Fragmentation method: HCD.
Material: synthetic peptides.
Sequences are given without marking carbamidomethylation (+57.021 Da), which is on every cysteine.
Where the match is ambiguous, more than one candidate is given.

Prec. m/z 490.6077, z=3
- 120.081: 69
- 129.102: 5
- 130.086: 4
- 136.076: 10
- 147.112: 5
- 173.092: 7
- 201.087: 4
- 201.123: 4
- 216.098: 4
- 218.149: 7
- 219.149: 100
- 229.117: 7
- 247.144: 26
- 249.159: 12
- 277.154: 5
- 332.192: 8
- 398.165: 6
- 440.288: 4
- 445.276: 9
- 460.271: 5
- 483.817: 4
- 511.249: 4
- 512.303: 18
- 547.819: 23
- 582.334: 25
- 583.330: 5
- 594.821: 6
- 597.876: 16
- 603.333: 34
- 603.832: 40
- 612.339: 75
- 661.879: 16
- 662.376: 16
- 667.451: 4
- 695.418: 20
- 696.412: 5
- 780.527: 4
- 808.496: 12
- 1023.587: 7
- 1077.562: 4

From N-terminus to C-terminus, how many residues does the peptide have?
13 residues long.

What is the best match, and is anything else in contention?
FVEASQLLHLNAK
How sure: 0.99

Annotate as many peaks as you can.
imm(F) at 120.081, y1-H2O at 129.102, y1-NH3 at 130.086, y1 at 147.112, int. EA-CO at 173.092, int. EA at 201.087, y2-NH3 at 201.123, int. SQ at 216.098, y2 at 218.149, a2 at 219.149, int. VE at 229.117, b2 at 247.144, y3 at 332.192, y4 at 445.276, y8-NH3++ at 460.271, y9++ at 512.303, y10++ at 547.819, y5 at 582.334, y11-H2O++ at 603.333, y11-NH3++ at 603.832, y11++ at 612.339, y12++ at 661.879, y12++ iso1 at 662.376, y6 at 695.418, y7 at 808.496, y9 at 1023.587